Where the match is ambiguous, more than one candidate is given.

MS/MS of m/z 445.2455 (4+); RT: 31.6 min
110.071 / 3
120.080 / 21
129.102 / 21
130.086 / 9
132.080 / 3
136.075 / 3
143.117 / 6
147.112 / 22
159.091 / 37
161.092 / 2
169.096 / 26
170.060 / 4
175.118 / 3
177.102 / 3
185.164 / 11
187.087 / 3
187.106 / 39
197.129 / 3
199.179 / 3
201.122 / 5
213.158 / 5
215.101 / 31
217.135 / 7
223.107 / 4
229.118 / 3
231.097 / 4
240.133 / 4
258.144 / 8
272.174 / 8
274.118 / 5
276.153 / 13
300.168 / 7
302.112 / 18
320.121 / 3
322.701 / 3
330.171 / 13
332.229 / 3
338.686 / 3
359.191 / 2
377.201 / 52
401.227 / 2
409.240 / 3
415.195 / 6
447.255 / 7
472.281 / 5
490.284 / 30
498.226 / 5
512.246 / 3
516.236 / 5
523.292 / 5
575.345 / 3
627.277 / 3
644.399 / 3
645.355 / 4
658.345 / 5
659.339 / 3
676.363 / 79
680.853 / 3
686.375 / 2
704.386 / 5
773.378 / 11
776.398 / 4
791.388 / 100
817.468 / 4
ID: LVTSQGFDLIEKN[Deamidated]GKK (prob. 90%)
Chemical formula: C79H132N20O26
Theoretical neutral mass: 1776.9622 Da
Bond coverage: 8 of 15
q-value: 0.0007
Neutral mass: 1776.953 Da
Fragment matches: 147.112 [y1], 332.229 [y3], 447.255 [y4], 575.345 [y5], 704.386 [y6], 817.468 [y7], 409.240 [y7++], 523.292 [y9++], 213.158 [b2], 129.102 [y1-H2O], 130.086 [y1-NH3], 686.375 [y6-H2O], 680.853 [y12-NH3++], 185.164 [a2], 120.080 [imm. F]

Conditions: The sample was digested using trypsin. Fragmentation was carried out by HCD, with Orbitrap Exploris 480 as the instrument.